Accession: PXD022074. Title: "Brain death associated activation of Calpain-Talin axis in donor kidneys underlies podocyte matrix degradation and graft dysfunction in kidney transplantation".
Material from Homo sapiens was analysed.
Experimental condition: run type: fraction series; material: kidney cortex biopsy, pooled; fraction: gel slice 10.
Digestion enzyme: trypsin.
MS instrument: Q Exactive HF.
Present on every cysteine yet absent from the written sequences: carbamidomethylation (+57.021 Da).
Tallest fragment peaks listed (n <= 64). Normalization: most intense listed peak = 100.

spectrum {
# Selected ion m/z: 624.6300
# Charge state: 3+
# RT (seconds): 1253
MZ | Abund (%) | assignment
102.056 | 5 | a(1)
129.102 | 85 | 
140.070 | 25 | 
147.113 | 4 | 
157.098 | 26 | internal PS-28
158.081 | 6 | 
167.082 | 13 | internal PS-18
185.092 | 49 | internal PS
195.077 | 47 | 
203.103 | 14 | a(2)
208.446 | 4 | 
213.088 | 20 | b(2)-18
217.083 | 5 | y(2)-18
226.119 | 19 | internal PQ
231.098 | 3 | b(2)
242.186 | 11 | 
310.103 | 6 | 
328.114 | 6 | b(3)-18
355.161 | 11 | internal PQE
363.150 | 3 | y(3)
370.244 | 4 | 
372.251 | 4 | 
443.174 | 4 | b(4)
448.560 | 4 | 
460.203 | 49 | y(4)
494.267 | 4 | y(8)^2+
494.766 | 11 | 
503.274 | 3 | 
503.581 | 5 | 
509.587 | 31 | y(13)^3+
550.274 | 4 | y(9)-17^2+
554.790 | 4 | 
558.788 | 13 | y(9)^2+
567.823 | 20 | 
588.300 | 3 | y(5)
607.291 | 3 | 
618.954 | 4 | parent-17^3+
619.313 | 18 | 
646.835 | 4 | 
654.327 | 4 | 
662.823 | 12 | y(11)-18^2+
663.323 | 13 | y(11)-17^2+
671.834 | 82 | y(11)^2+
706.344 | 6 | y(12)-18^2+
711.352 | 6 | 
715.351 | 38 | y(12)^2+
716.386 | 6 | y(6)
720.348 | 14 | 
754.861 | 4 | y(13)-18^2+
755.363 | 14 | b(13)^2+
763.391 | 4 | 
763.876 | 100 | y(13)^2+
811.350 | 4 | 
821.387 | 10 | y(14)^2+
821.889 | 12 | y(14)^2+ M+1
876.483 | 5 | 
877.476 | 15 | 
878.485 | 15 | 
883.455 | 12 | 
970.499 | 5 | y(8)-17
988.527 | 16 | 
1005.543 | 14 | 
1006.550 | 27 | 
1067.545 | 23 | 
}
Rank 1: ETDPSPEERDKKPQES, good, 90%
Elemental formula: C76H122N22O33
Explained intensity: 58%
Neutral mass: 1870.868 Da